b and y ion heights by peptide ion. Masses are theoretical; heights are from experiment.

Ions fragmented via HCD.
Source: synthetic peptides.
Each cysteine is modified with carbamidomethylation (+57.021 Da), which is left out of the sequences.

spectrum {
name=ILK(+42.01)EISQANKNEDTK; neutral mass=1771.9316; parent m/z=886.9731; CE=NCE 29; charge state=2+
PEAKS
[147.113,110] "y1"
[227.175,110] "b2"
[248.160,839] "y2"
[363.187,90] "y3"
[397.281,889] "b3"
[526.324,709] "b4"
[606.273,170] "y5"
[734.368,110] "y6"
[773.889,689] "y13^2"
[830.431,180] "y14^2"
[848.411,140] "y7"
[919.448,330] "y8"
[1134.539,999] "y10"
[1247.623,290] "y11"
[1376.665,450] "y12"
[1525.786,190] "b13"
}

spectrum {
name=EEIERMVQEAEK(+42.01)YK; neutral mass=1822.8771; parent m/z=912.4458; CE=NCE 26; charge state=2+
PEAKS
[147.113,500] "y1"
[259.092,80] "b2"
[310.176,989] "y2"
[372.177,40] "b3"
[480.282,679] "y3"
[572.769,50] "b9^2"
[609.324,270] "y4"
[657.320,70] "b5"
[662.340,330] "y10^2"
[680.361,350] "y5"
[757.861,360] "b12^2"
[783.403,679] "y12^2"
[809.404,220] "y6"
[839.393,70] "b13^2"
[847.925,539] "y13^2"
[887.429,370] "b7"
[937.463,330] "y7"
[1015.488,400] "b8"
[1036.531,90] "y8"
[1144.530,569] "b9"
[1167.571,200] "y9"
[1215.567,300] "b10"
[1344.610,839] "b11"
[1514.716,999] "b12"
[1677.779,450] "b13"
}

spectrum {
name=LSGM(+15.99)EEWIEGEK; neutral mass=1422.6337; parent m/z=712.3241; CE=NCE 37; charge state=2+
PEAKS
[147.113,430] "y1"
[201.123,200] "b2"
[258.145,300] "b3"
[276.155,100] "y2"
[333.177,989] "y3"
[405.180,70] "b4"
[462.219,999] "y4"
[534.223,30] "b5"
[575.304,589] "y5"
[583.755,20] "y9^2"
[663.265,20] "b6"
[761.383,569] "y6"
[849.345,30] "b7"
[890.425,290] "y7"
[1019.468,330] "y8"
[1166.503,20] "y9"
[1223.525,50] "y10"
[1310.557,50] "y11"
}

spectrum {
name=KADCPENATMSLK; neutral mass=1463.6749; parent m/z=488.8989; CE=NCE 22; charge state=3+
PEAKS
[147.113,100] "y1"
[200.139,30] "b2"
[239.638,30] "y4^2"
[260.197,40] "y2"
[286.628,130] "b5^2"
[290.162,90] "y5^2"
[315.166,80] "b3"
[325.681,40] "y6^2"
[347.229,150] "y3"
[351.150,290] "b6^2"
[382.702,70] "y7^2"
[408.171,180] "b7^2"
[443.690,310] "b8^2"
[475.197,999] "b4"
[478.269,490] "y4"
[494.214,60] "b9^2"
[495.750,130] "y9^2"
[572.250,100] "b5"
[575.765,20] "y10^2"
[579.317,699] "y5"
[650.354,410] "y6"
[701.292,270] "b6"
[764.397,629] "y7"
[815.335,170] "b7"
[886.372,50] "b8"
[893.440,20] "y8"
}

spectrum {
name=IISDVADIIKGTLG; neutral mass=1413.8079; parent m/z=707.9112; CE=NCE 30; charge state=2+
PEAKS
[189.123,210] "y2"
[227.175,999] "b2"
[290.171,20] "y3"
[314.207,160] "b3"
[347.193,20] "y4"
[429.234,380] "b4"
[475.287,679] "y5"
[528.303,130] "b5"
[563.329,20] "b11^2"
[588.372,410] "y6"
[599.340,60] "b6"
[613.853,20] "b12^2"
[651.369,10] "y13^2"
[701.456,170] "y7"
[714.367,340] "b7"
[816.483,350] "y8"
[827.451,90] "b8"
[887.520,689] "y9"
[940.535,30] "b9"
[986.588,140] "y10"
[1101.615,130] "y11"
[1125.651,30] "b11"
[1188.647,869] "y12"
[1226.699,100] "b12"
[1301.731,60] "y13"
}

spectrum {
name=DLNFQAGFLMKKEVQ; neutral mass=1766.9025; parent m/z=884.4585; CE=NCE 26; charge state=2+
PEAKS
[147.076,555] "y1"
[229.118,284] "b2"
[246.145,210] "y2"
[343.161,579] "b3"
[490.230,308] "b4"
[503.282,271] "y4"
[618.288,148] "b5"
[631.377,234] "y5"
[639.847,123] "y11^2"
[689.325,222] "b6"
[697.368,173] "b12^2"
[713.382,382] "y12^2"
[746.347,74] "b7"
[761.890,592] "b13^2"
[762.418,469] "y6"
[770.403,419] "y13^2"
[811.424,999] "b14^2"
[826.945,469] "y14^2"
[1006.499,86] "b9"
[1079.592,629] "y9"
[1137.540,86] "b10"
[1150.629,469] "y10"
[1265.635,111] "b11"
[1278.688,185] "y11"
}

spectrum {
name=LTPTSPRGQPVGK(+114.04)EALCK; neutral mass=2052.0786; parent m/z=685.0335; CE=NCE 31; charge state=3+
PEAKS
[147.113,30] "y1"
[215.139,120] "b2"
[307.143,60] "y2"
[420.228,30] "y3"
[431.726,20] "y6^2"
[460.237,30] "y7^2"
[491.265,40] "y4"
[558.298,50] "y9^2"
[620.307,50] "y5"
[777.414,100] "y13^2"
[820.930,230] "y14^2"
[862.445,40] "y6"
[871.454,280] "y15^2"
[919.467,150] "y7"
[919.981,999] "y16^2"
[938.505,10] "b9"
[970.505,30] "y17^2"
[1018.535,20] "y8"
[1115.588,30] "y9"
}

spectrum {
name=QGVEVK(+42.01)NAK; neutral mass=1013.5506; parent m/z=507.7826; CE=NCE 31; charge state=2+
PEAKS
[147.113,999] "y1"
[186.087,220] "b2"
[218.150,350] "y2"
[285.156,290] "b3"
[332.193,370] "y3"
[502.298,779] "y4"
[601.367,539] "y5"
[730.409,759] "y6"
[829.478,180] "y7"
[886.499,260] "y8"
}

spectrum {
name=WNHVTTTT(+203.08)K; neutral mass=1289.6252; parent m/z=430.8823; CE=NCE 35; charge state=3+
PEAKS
[147.113,999] "y1"
[301.130,50] "b2"
[438.188,589] "b3"
[451.240,190] "y2"
[537.257,160] "b4"
[638.305,90] "b5"
}

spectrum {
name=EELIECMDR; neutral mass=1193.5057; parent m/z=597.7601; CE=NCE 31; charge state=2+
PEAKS
[175.119,160] "y1"
[259.092,300] "b2"
[290.146,50] "y2"
[372.177,110] "b3"
[412.175,30] "y6^2"
[421.186,60] "y3"
[581.217,360] "y4"
[710.260,999] "y5"
[823.344,539] "y6"
[936.428,350] "y7"
}

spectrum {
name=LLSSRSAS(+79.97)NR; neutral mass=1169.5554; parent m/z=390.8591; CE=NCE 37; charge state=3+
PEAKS
[175.119,999] "y1"
[227.175,110] "b2"
[289.162,240] "y2"
}